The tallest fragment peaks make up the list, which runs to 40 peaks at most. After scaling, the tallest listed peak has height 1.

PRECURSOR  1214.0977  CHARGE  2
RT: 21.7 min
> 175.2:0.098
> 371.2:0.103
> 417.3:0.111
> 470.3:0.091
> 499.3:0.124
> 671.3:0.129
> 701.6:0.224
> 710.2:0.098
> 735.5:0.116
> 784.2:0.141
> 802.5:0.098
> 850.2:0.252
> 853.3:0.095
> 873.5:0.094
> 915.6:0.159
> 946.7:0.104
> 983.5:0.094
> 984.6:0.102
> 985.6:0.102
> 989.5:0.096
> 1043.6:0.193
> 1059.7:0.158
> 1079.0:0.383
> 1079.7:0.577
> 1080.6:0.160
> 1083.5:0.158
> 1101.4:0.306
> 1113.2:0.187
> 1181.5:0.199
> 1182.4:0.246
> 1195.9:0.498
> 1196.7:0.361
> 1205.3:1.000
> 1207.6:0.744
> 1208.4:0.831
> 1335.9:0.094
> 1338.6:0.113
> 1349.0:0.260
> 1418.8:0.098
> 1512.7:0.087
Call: IISGSSGSLLSSGSQESDSSQSAKK (prob. 90%)
Mods: none | Monoisotopic mass: 2426.1773 Da | Precursor error: +1.5 ppm | Matched intensity: 27% | Backbone bonds with an ion: 7 of 24 | Protein's organism: Mus musculus
Fragment matches: b4 at 371.2 | b8-H2O at 671.3 | y7 at 735.5 | b9 at 802.5 | y8 at 850.2 | b10 at 915.6 | b11-H2O at 984.6 | y23++ at 1101.4 | precursor-H2O++ at 1205.3 | y13 at 1338.6 | y15 at 1512.7

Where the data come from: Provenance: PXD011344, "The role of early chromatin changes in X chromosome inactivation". Taxonomy: Mus musculus. Sample details: strain: TX1072 female embryonic stem cell line or derived clone; material: embryonic stem cell nuclear extract; extract: anti-FLAG immunoprecipitation, on-bead digest. Proteolysis: trypsin. Mass spectrometer: Orbitrap Fusion. Fragmentation method: HCD. Fragments were measured at unit resolution, so match them within 0.5 m/z.